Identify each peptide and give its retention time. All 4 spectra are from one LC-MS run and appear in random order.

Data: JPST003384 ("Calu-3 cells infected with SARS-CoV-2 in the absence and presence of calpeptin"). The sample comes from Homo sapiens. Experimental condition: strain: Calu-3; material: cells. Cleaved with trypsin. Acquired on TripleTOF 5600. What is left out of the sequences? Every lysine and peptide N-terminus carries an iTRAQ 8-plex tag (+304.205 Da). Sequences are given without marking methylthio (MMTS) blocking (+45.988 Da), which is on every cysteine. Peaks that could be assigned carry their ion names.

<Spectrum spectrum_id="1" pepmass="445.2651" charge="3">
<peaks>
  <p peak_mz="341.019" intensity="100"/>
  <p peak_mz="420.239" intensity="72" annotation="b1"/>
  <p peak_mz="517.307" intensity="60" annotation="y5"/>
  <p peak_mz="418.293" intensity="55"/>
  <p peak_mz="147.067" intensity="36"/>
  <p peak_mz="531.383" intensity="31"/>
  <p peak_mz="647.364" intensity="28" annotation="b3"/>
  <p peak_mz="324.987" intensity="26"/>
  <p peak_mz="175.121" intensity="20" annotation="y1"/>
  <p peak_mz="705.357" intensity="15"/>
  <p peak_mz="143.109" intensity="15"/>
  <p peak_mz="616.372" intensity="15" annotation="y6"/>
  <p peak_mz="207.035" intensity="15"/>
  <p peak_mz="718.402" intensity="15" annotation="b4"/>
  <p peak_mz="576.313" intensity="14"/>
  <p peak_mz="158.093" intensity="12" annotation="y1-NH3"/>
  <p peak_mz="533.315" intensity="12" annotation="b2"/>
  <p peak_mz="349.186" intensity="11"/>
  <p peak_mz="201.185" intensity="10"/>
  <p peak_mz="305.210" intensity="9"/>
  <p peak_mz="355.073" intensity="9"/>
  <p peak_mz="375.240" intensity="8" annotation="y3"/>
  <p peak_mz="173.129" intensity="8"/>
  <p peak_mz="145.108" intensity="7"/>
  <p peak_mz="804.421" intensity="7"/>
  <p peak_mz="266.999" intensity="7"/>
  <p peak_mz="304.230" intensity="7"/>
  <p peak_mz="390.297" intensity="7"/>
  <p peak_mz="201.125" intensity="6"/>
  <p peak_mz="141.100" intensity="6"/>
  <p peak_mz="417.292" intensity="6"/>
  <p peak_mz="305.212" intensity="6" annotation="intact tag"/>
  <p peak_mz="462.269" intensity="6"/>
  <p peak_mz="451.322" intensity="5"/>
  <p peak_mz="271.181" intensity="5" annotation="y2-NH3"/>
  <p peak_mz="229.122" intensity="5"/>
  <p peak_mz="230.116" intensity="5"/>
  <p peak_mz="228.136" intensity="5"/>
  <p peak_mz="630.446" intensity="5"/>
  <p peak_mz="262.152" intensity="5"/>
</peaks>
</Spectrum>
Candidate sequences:
1) DINAVAASLR	very strong, 99%
Elution time: 45.2 minutes

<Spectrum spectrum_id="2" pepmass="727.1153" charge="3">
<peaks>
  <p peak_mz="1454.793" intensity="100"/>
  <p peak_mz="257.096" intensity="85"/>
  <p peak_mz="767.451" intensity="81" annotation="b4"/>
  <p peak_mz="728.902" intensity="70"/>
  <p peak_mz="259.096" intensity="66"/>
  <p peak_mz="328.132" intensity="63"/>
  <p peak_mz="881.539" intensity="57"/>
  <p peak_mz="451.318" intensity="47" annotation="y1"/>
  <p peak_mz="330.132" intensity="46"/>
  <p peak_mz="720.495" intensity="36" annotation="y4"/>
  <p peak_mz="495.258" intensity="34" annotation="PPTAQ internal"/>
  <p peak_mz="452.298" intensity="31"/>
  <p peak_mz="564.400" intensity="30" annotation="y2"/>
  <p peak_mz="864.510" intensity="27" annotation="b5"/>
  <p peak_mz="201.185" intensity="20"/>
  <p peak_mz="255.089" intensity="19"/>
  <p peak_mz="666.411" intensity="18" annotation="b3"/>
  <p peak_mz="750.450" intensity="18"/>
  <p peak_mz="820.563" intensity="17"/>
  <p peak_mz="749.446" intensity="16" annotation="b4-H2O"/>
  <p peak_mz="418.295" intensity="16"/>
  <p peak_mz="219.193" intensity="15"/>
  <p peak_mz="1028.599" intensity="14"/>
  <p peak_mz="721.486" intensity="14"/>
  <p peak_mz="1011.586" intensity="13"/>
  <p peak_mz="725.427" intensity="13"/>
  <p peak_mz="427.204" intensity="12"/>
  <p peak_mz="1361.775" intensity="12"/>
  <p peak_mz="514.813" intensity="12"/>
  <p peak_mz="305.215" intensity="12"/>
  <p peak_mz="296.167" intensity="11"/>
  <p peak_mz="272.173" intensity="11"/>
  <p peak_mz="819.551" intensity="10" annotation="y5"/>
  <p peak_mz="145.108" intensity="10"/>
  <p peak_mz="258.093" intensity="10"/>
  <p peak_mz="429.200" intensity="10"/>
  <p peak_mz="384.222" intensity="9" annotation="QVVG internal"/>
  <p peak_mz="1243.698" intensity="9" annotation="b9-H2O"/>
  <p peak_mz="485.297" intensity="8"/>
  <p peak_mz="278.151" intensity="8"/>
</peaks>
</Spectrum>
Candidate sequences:
1) FTITPPTAQVVGVLK	very strong, 99%
Elution time: 56.6 minutes

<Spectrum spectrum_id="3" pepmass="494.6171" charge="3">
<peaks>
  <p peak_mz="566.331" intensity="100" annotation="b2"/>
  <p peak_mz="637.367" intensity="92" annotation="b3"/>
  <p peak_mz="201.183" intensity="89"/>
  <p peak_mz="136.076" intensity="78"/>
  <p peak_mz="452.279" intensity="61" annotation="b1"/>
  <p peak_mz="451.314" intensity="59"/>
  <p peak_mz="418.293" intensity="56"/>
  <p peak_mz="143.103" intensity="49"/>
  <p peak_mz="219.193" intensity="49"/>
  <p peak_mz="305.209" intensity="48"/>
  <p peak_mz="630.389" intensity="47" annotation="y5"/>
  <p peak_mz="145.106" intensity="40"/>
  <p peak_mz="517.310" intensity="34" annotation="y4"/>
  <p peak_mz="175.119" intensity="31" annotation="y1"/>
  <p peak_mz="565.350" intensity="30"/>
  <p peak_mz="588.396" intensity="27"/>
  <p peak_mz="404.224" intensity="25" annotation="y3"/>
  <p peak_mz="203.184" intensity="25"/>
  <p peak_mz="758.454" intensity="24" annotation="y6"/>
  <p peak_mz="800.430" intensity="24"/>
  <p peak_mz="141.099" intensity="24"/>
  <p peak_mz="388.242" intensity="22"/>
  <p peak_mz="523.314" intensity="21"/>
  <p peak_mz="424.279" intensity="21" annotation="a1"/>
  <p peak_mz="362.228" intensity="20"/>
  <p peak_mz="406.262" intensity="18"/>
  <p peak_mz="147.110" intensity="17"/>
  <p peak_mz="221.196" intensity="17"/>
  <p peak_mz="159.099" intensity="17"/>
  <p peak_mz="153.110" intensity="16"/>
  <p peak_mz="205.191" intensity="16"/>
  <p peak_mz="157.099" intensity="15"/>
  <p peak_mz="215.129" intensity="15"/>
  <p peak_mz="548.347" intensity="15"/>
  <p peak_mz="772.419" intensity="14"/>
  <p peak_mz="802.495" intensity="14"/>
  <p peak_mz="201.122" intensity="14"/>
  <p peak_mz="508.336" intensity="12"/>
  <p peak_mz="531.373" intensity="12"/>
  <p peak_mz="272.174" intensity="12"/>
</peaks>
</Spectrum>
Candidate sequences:
1) FNASQLITQR	very strong, 99%
Elution time: 45.5 minutes

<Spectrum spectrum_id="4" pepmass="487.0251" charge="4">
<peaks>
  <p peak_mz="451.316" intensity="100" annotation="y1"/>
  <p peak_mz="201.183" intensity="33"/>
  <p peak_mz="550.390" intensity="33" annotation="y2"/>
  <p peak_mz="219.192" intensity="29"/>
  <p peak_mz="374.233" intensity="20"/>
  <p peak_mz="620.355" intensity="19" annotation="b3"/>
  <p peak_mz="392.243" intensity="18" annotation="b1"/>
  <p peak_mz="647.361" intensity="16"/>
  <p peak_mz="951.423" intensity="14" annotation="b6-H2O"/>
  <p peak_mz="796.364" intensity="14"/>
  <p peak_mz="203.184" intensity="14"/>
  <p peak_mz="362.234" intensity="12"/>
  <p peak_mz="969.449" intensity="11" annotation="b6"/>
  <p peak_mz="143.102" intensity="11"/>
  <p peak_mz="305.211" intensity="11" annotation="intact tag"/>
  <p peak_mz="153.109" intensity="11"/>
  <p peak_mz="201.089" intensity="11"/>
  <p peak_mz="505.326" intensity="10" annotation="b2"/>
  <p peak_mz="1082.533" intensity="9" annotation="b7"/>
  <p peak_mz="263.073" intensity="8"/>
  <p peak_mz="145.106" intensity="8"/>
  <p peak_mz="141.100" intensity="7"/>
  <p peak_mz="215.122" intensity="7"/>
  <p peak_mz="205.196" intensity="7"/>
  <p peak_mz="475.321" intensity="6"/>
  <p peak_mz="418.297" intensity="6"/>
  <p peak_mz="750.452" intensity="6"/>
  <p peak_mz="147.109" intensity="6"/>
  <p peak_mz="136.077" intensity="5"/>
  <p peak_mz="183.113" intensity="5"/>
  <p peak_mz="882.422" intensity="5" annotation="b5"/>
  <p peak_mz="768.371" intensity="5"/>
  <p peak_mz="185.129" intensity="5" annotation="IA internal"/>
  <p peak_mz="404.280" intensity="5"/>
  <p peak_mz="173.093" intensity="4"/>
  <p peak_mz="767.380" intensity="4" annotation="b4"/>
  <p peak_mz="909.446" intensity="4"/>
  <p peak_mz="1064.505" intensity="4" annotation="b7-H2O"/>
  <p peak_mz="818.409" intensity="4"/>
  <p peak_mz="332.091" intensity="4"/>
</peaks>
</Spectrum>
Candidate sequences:
1) SLDM(+15.99)DSIIAEVK	very strong, 99%
Elution time: 47.9 minutes